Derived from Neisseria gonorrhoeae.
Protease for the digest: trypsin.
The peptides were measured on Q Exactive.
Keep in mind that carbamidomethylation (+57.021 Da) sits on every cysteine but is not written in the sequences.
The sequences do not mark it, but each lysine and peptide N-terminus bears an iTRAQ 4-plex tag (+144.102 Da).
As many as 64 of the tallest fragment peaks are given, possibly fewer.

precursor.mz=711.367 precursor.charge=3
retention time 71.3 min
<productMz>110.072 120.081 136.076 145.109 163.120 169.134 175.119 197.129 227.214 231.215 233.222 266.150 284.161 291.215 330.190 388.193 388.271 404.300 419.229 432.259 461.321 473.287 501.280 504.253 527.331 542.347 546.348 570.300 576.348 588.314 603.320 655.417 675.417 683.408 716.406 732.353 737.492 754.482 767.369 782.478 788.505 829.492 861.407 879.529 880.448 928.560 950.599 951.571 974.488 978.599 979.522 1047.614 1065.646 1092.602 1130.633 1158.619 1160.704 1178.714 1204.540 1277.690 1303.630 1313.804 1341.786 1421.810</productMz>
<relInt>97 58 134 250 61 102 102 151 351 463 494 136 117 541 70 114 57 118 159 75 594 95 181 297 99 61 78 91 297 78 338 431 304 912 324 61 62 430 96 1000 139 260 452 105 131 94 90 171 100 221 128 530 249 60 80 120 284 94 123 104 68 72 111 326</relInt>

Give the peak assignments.
y(1) (175.119), y(5) (504.253), y(6) (603.320), y(7) (716.406), y(8) (829.492), y(9) (928.560), y(11) (1158.619), b(3) (388.193), b(4) (501.280), b(5) (588.314), b(8) (861.407), b(9) (974.488), b(11) (1204.540), b(12) (1303.630), b(5)-H2O (570.300), a(4) (473.287), whole tag (145.109)

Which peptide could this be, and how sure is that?
DAGLSTGDIDDVILVGGQSR (confident, 99%)

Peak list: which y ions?
y1, y5, y6, y7, y8, y9 and y11.